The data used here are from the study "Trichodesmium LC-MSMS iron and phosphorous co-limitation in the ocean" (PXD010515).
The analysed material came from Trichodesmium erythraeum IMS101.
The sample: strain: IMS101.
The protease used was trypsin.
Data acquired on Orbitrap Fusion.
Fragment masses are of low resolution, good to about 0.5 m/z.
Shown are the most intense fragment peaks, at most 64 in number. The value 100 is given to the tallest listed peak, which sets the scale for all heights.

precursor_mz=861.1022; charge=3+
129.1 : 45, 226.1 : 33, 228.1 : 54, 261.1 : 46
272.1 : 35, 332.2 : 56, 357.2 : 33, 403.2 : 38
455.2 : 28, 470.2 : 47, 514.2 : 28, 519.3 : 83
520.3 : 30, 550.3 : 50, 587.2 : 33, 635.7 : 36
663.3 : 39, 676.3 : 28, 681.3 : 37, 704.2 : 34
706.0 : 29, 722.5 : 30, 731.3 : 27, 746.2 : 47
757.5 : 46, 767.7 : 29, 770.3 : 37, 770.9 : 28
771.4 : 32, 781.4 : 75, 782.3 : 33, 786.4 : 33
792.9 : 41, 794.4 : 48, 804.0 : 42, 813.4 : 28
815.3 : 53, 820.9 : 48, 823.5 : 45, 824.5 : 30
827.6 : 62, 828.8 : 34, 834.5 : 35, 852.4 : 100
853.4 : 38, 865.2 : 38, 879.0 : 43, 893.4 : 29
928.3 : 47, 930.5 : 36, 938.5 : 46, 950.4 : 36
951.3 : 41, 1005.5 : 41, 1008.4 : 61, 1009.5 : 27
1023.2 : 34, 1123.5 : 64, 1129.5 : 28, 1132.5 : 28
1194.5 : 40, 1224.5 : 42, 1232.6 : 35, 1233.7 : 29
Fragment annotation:
- y2, 261.1
- y3, 332.2
- y4, 403.2
- y5, 550.3
- y6, 663.3
- y8, 938.5
- y15²⁺, 770.9
- y15³⁺, 514.2
- y16²⁺, 827.6
- b2, 228.1
- b5, 470.2
- b8, 815.3
- b9, 928.3
- y1-H2O, 129.1
- b17-H2O²⁺, 813.4
Likeliest peptide: LNGGKDDDLLSGGASQDKFIFAANK - 90%
Modifications: none
Chemical formula: C112H177N31O39
Theoretical neutral mass: 2580.2820 Da
Matched intensity: 26%
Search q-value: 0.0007